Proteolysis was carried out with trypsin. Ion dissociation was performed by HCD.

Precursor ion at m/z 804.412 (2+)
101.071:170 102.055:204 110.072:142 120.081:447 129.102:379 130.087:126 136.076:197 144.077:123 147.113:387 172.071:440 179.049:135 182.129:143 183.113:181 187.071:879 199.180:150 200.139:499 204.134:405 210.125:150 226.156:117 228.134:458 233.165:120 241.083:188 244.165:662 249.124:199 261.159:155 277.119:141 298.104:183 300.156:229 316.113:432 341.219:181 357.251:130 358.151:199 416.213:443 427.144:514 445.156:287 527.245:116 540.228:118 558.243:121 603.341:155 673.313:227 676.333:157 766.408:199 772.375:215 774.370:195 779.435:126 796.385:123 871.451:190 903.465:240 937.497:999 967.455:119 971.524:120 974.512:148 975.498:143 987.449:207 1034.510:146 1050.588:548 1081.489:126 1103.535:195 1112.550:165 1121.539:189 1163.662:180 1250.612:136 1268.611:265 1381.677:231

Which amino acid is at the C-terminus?
Lysine (K)

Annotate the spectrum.
y9 937.497; y2 244.165; y10 1050.588; b4-H2O 427.144; immonium F 120.081; b3 316.113; y1 147.113; y1-H2O 129.102; b4 445.156; internal GEI 300.156; a1 102.055; b2-H2O 241.083; b3-H2O 298.104; y11 1163.662; y3 357.251; y1-NH3 130.087; y7 779.435; b5 558.243; b5-H2O 540.228; y2-H2O 226.156

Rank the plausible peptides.
EEGEIIGTSSTFLPK (99%)

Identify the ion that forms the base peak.
m/z 937.497 is assigned as y9, that is, the last 9 residues (GTSSTFLPK), charge 1+.